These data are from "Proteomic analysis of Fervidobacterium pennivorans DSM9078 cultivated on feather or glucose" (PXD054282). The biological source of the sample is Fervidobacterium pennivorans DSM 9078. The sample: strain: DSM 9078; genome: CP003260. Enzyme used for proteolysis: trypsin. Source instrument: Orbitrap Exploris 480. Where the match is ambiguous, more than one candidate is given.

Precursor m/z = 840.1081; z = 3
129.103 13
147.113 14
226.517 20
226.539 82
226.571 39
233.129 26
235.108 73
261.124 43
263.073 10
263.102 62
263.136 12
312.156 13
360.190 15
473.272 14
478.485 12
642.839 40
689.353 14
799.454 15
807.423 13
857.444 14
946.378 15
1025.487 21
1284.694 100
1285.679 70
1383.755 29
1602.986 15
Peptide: DFAPYVLDTIVPEGQKQEDILK
Estimated probability: 60%
Other candidates: something else, 40%
Measured neutral mass: 2517.302 Da
Peak identities:
129.103 → y1-H2O
147.113 → y1
233.129 → int(PY-CO)
235.108 → a2
261.124 → int(PY)
263.102 → b2
642.839 → y11²⁺
689.353 → int(PYVLDT)
799.454 → y14²⁺
1284.694 → y11
1383.755 → y12